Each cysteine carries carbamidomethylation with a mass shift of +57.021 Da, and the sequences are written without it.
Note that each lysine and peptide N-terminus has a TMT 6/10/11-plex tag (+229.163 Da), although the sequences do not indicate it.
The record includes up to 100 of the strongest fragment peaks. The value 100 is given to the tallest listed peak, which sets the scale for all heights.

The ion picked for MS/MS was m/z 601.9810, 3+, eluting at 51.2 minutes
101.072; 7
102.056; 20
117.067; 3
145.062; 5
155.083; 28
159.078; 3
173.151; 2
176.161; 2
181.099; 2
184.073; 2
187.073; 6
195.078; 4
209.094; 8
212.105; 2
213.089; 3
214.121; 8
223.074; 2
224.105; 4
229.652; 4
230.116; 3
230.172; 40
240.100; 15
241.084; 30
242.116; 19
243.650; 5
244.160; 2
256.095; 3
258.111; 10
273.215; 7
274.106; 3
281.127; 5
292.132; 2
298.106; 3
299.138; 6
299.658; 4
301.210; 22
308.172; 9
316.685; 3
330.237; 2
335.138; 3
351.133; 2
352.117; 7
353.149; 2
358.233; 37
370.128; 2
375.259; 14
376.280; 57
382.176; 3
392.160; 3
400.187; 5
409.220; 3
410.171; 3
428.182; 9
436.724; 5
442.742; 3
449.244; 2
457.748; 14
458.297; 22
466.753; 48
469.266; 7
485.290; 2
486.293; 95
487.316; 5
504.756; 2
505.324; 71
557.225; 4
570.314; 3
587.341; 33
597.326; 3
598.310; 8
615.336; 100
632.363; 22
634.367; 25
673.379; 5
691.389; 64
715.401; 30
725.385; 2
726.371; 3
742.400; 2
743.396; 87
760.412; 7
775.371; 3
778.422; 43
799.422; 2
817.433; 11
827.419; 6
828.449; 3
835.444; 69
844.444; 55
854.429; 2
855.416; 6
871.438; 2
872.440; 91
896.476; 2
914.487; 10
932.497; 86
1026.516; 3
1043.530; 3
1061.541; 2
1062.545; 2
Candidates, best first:
1) AGQEQEPGSGEEK (confidence 99%)
Modified residues: only the fixed ones; Error: +8.8 ppm; Matched intensity: 87%; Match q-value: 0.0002; Protein: Dak phosphatase (Dhaf_3837, B8FS65); Position in protein: 330-342; Order not fixed by the main ion series: none
Peak annotations: 376.280 -> y1, 505.324 -> y2, 634.367 -> y3, 691.389 -> y4, 778.422 -> y5, 835.444 -> y6, 932.497 -> y7, 466.753 -> y7++, 1061.541 -> y8, 301.210 -> b1, 358.233 -> b2, 486.293 -> b3, 615.336 -> b4, 743.396 -> b5, 872.440 -> b6, 1026.516 -> b8, 487.316 -> y2-H2O, 244.160 -> y2-H2O++, 673.379 -> y4-H2O, 760.412 -> y5-H2O, 817.433 -> y6-H2O, 409.220 -> y6-H2O++, 914.487 -> y7-H2O, 457.748 -> y7-H2O++, 1043.530 -> y8-H2O, 469.266 -> b3-NH3, 597.326 -> b4-H2O, 598.310 -> b4-NH3, 725.385 -> b5-H2O, 726.371 -> b5-NH3, 854.429 -> b6-H2O, 855.416 -> b6-NH3, 273.215 -> a1, 330.237 -> a2, 458.297 -> a3, 587.341 -> a4, 715.401 -> a5, 844.444 -> a6, 117.067 -> GS-CO internal, 145.062 -> GS internal, 155.083 -> PG internal, 159.078 -> GE-CO internal, 187.073 -> GE internal, 224.105 -> PGS-H2O internal, 230.116 -> QE-CO internal, 240.100 -> QE-H2O internal, 242.116 -> PGS internal, 256.095 -> SGE-H2O internal, 258.111 -> QE internal, 274.106 -> SGE internal, 299.138 -> PGSG internal, 428.182 -> PGSGE internal, 557.225 -> PGSGEE internal, 101.072 -> imm(Q), 102.056 -> imm(E), 230.172 -> intact tag, 1062.545 -> y8 13C

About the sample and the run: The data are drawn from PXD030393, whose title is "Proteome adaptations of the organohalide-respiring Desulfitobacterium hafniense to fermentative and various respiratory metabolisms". Sample species: Desulfitobacterium hafniense DCB-2. Recorded for this sample: strain: DCB-2; material: cells; extract: OFF-Gel peptide fraction; fraction: 01. Proteolysis: trypsin. Peptides were fragmented with HCD and the spectra were recorded on Orbitrap Fusion Lumos.